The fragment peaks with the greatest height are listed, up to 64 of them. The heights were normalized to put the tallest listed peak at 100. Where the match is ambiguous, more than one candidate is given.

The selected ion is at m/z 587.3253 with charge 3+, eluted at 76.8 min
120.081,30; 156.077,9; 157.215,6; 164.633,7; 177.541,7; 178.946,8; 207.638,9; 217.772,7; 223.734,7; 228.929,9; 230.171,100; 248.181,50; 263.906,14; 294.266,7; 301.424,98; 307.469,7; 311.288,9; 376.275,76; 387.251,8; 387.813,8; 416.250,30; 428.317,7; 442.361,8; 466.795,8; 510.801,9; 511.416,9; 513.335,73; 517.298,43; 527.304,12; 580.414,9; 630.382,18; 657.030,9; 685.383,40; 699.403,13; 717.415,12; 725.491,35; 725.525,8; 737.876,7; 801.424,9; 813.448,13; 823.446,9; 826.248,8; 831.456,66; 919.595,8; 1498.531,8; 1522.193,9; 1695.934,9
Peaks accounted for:
376.275: y1
513.335: y2
685.383: y4
416.250: b1
517.298: b2
630.382: b3
717.415: b4
831.456: b5
699.403: b4-H2O
813.448: b5-H2O
230.171: cleaved tag
Possible sequences:
  [TMT6plex]-WTLSNMLGDHK[TMT6plex] 99%
Chemical formula: C73[13C]8H128N18[15N]2O21S
Calculated monoisotopic mass: 1758.9493 Da
Precursor error: +2.7 ppm
Matched intensity: 50%
Bond coverage: 8 of 10
Organism: Mus musculus
Order not fixed by the main ion series: M6-L7, G8-D9

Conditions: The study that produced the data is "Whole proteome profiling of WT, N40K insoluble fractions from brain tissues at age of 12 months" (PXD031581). The sample derives from Mus musculus. Recorded for this sample: run type: fraction series; material: hippocampus; time: 12 months of age; extract: RIPA-insoluble fraction (8 M urea, 2% SDS); tmt mix: wild type and N40K transgenic; fraction: 34. The digest was prepared with trypsin. Spectra were acquired by HCD fragmentation; the instrument was Q Exactive HF.